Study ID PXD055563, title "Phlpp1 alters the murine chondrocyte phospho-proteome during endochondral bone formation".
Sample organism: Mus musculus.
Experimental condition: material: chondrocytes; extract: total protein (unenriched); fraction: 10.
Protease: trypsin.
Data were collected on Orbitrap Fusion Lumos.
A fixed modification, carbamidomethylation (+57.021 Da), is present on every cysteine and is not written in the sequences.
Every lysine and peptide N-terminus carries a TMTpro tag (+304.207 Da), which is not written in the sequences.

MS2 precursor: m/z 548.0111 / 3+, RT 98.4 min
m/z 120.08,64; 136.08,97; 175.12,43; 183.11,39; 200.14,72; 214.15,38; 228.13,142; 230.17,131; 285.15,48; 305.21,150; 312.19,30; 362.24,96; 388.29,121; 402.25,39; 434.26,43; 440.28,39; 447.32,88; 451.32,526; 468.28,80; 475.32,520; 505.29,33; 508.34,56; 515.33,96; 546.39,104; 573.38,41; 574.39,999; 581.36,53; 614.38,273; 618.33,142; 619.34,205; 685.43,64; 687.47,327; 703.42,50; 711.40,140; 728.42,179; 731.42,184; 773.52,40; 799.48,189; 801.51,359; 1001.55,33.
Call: GLVINLNYK 99%
Formula: C64[13C]14H130N14[15N]4O19; Calculated monoisotopic mass: 1641.0111 Da; Share of listed intensity explained: 69%; Bonds covered: 8 of 8; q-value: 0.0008; Protein match: Translocon-associated protein subunit alpha (Ssr1, Q9CY50); Protein's organism: Mus musculus; Precursor neutral mass: 1641.011 Da; Peptide ends: one end was not made by the enzyme
Peak annotations: y(1) (451.32), y(2) (614.38), y(3) (728.42), b(1) (362.24), b(2) (475.32), b(3) (574.39), b(4) (687.47), b(5) (801.51), y(3)-NH3 (711.40), a(2) (447.32), a(3) (546.39), a(5) (773.52), int(IN-CO) (200.14), int(IN) (228.13), imm Y (136.08), tag ion (305.21)